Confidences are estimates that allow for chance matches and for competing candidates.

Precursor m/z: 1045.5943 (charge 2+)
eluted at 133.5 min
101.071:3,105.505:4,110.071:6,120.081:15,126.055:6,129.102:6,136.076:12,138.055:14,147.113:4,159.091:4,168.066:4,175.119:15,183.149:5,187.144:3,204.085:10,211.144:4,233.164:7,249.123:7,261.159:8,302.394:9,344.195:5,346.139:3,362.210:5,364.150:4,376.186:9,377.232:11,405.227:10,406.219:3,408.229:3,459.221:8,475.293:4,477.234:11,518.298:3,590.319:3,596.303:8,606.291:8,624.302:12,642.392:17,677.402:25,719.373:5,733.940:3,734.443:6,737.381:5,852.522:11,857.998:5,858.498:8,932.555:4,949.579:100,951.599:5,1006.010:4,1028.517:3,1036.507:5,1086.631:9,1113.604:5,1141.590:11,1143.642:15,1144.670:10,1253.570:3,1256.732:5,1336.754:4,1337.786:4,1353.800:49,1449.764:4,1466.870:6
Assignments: y1 +R 175.119, y6 642.392, y8 +PL 852.522, y9 +P 949.579, y9^2+ 475.293, y10 +H 1086.631, y11 +G 1143.642, y12 +L 1256.732, y13 +P 1353.800, y13^2+ 677.402, y14 +L 1466.870, y14^2+ 733.940, y16^2+ +TF 857.998, b2 +FL 261.159, b3 +D 376.186, b4 +T 477.234, b5 +F 624.302, b6 +L 737.381, b10 1141.590, y9-NH3 932.555, y13-NH3 1336.754, b4-H2O 459.221, b5-H2O 606.291, b6-H2O 719.373, a2 233.164, a5 596.303, a10 1113.604, int. LP-CO 183.149, int. LP 211.144, int. TF 249.123, int. TFL-H2O 344.195, int. DTF-H2O 346.139, int. TFL 362.210, int. DTF 364.150, int. PLGH 405.227, imm. H 110.071, imm. F 120.081, y14^2+ isotope 734.443, y16^2+ isotope 858.498
Hits:
  FLDTFLPLGHPPLPGSLLR [very strong]
Elemental formula: C101H156N24O24
Calculated monoisotopic mass: 2089.1724 Da
Error: +0.8 ppm
Bond coverage: 12 of 18
Neutral mass: 2089.174 Da
Stretches of unproven order: F1-L2, P12-L13, P14-L18

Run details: Species in the dataset: Mus musculus and Rattus norvegicus. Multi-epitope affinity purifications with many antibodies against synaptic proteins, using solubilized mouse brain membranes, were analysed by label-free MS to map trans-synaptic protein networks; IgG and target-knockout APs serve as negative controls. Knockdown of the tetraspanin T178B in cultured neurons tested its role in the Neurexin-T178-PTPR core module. Experimental condition: material: brain membrane fraction; treatment: none (input membranes); method: Q Exactive HF-X, HCD top25. Enzyme used for proteolysis: trypsin. The experiment used HCD for fragmentation.